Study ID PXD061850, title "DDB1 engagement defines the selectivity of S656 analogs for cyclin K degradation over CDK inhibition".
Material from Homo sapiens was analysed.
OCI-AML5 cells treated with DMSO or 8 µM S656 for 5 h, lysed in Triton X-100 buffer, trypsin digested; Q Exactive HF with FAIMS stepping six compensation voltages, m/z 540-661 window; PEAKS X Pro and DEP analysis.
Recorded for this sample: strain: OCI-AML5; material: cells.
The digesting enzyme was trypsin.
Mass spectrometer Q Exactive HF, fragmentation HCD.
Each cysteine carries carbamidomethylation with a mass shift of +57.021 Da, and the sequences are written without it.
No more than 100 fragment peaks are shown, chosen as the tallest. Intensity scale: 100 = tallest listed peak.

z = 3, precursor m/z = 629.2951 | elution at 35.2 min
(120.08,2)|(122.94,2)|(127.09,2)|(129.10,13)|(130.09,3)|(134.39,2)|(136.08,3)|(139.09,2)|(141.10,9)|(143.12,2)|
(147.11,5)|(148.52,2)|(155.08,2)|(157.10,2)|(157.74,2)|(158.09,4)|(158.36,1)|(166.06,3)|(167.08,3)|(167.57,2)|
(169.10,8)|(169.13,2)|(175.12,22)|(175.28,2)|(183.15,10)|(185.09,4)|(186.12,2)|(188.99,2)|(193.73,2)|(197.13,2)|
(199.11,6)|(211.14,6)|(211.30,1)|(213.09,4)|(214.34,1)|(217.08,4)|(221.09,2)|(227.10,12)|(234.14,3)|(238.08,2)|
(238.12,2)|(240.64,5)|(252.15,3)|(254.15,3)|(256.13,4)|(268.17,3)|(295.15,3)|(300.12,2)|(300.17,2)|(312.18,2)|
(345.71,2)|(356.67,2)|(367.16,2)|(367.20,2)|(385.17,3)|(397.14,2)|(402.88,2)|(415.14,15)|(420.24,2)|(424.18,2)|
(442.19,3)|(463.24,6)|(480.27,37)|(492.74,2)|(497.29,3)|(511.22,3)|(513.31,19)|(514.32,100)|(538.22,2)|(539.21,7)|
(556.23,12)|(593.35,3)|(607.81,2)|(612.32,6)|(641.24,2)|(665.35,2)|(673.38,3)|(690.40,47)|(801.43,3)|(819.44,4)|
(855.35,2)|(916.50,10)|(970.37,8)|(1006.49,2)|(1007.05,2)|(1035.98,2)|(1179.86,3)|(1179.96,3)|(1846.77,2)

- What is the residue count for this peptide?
  18 residues long.

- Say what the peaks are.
    175.12 y1
  312.18 y2
  480.27 y4
  240.64 y4^2+
  593.35 y5
  690.40 y6
  345.71 y6^2+
  819.44 y7
  916.50 y8
  169.10 b2
  256.13 b3
  385.17 b4
  442.19 b5
  556.23 b6
  855.35 b9
  970.37 b10
  158.09 y1-NH3
  295.15 y2-NH3
  463.24 y4-NH3
  673.38 y6-NH3
  801.43 y7-H2O
  238.12 b3-H2O
  367.16 b4-H2O
  424.18 b5-H2O
  538.22 b6-H2O
  539.21 b6-NH3
  141.10 a2
  157.10 int PS-CO
  167.08 int PS-H2O
  183.15 int PL-CO
  185.09 int PS
  199.11 int PE-CO
  211.14 int PL
  213.09 int DP
  217.08 int SE
  227.10 int PE
  300.12 int PSD
  415.14 int PSDD
  641.24 int PSDDPE

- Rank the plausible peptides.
  - PASEGNPSDDPEPLPAHR [99%]

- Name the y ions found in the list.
  y1, y2, y4, y5, y6, y7 and y8.